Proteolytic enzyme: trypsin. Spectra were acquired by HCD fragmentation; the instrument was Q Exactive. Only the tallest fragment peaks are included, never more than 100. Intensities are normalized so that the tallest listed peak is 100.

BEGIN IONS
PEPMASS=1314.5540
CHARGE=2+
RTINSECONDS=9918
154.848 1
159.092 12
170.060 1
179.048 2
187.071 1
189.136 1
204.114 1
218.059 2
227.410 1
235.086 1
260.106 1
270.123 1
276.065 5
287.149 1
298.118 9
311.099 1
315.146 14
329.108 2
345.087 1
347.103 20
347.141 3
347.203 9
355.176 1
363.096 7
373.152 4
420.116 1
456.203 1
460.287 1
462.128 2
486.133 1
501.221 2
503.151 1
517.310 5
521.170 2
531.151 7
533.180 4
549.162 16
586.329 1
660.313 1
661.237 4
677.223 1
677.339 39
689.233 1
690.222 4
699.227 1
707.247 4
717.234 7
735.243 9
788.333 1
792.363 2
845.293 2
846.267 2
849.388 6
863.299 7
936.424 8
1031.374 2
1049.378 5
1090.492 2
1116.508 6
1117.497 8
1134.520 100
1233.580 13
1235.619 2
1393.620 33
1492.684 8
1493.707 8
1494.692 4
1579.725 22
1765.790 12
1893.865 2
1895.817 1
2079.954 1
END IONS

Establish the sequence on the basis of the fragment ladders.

Precursor (2+) at m/z 1314.5540: neutral mass 2627.093 Da.

Take water plus a proton (19.018) as the start and read the y series from the C-terminus:
y? 189.136: +170.118 = a gap (could be A + V, or G + L/I, in either order)
y? 347.203: +158.067 = a gap (could be A + S, or G + T, in either order)
y? 460.287: +113.084 = L/I
y? 517.310: +57.023 = G
y? 677.339: +160.029 = C(+57.02)
y? 792.363: +115.024 = D
y? 849.388: +57.025 = G
y? 936.424: +87.036 = S
y? 1134.520: +198.096 = a gap (could be P + T, in either order)
y? 1233.580: +99.060 = V
y? 1393.620: +160.040 = C(+57.02)
y? 1492.684: +99.064 = V
y? 1579.725: +87.041 = S
y? 1765.790: +186.065 = W
y? 1893.865: +128.075 = Q
y? 2079.954: +186.089 = W
Delta (MH+ - last y): 548.15 = a gap (residues unknown)

The b series goes from the N-terminus, and its starting value is a proton (1.007):
b? 363.096: +362.089 = a gap (residues unknown)
b? 420.116: +57.020 = G
b? 549.162: +129.046 = E
b? 735.243: +186.081 = W
b? 863.299: +128.056 = Q
b? 1049.378: +186.079 = W

So far the sequence reads {362.089}GEWQWSVC[Carbamidomethyl]V{198.096}SGDC[Carbamidomethyl]GL{158.067}{170.118}, with masses in place of the unread parts. Leu and Ile weigh the same, so both are written L.

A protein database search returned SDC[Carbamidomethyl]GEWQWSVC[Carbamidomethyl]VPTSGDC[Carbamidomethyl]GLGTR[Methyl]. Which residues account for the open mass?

362.089: SDC[Carbamidomethyl], 362.090 by calculation
198.096: PT, 198.100 by calculation
158.067: GT, 158.069 by calculation
170.118: R[Methyl], 170.117 by calculation
Total: 2627.084 Da calculated, 2627.093 Da from the precursor.

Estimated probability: 0.90
Peak identities: 189.14: y1; 347.20: y3; 460.29: y4; 517.31: y5; 677.34: y6; 792.36: y7; 849.39: y8; 936.42: y9; 1134.52: y11; 1233.58: y12; 1393.62: y13; 1492.68: y14; 1579.73: y15; 1765.79: y16; 1893.87: y17; 2079.95: y18; 363.10: b3; 420.12: b4; 549.16: b5; 735.24: b6; 863.30: b7; 1049.38: b8; 660.31: y6-NH3; 1116.51: y11-H2O; 1117.50: y11-NH3; 345.09: b3-H2O; 531.15: b5-H2O; 717.23: b6-H2O; 845.29: b7-H2O; 846.27: b7-NH3; 1031.37: b8-H2O; 707.25: a6; 187.07: int GE; 218.06: int C[Carbamidomethyl]G; 260.11: int VC[Carbamidomethyl]; 276.07: int DC[Carbamidomethyl]; 287.15: int WQ-CO; 315.15: int WQ; 347.10: int C[Carbamidomethyl]GE; 347.14: int SVC[Carbamidomethyl]; 373.15: int GEW; 462.13: int DC[Carbamidomethyl]GE; 501.22: int WQW; 533.18: int C[Carbamidomethyl]GEW; 159.09: Imm-W